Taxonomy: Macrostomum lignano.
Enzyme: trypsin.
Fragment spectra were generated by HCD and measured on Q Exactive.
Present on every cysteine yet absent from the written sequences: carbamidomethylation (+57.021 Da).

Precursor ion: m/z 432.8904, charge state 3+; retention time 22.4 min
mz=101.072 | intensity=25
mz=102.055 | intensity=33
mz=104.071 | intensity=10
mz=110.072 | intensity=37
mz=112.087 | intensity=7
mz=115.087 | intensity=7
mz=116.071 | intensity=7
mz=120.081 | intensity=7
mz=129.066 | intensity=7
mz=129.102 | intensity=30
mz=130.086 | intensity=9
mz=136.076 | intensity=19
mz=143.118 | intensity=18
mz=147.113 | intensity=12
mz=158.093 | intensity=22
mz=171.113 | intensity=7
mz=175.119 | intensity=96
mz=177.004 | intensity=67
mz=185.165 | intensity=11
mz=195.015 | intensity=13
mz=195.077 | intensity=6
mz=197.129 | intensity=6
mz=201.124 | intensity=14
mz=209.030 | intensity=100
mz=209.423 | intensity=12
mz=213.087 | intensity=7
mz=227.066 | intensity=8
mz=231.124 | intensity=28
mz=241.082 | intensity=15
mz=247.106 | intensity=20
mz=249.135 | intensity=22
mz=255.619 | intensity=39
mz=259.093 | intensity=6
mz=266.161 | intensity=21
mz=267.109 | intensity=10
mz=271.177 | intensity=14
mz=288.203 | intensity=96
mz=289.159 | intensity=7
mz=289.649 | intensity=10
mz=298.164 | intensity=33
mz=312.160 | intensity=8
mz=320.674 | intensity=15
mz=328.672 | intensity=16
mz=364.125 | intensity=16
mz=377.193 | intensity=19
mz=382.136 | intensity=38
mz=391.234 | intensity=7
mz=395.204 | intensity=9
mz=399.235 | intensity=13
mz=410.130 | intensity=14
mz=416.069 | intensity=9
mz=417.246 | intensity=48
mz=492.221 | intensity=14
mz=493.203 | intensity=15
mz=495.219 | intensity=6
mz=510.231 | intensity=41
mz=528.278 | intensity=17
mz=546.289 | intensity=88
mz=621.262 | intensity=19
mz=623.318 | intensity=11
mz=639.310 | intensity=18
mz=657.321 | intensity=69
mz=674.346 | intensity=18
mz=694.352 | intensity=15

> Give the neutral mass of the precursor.
1295.649 Da, where the mass equals 3 times (m/z − 1.00728).

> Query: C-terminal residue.
R = arginine.

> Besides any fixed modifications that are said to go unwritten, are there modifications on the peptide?
No modification to report.

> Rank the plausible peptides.
KHEDLQEEIR, 99%

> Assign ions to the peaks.
y1 175.12 | y2 288.20 | y3 417.25 | y4 546.29 | y5 674.35 | b2 266.16 | b3 395.20 | b4 510.23 | b4++ 255.62 | b5 623.32 | b5++ 312.16 | y1-NH3 158.09 | y2-NH3 271.18 | y3-H2O 399.24 | y4-H2O 528.28 | y5-NH3 657.32 | y5-H2O++ 328.67 | b2-NH3 249.14 | b3-H2O 377.19 | b4-H2O 492.22 | b4-NH3 493.20 | b4-NH3++ 247.11 | internal EE-H2O 241.08 | internal EE 259.09 | internal HE 267.11 | internal HED-H2O 364.13 | internal HED 382.14 | internal HEDL 495.22 | immonium Q 101.07 | immonium E 102.06 | immonium H 110.07 | immonium R-NH3 112.09

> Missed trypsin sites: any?
Yes: after K1 (1 in all).

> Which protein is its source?
Spectrin beta chain (BOX15_Mlig013263g1, A0A267FG89), residues 789 to 798; it is shared, with other genes numbering 5.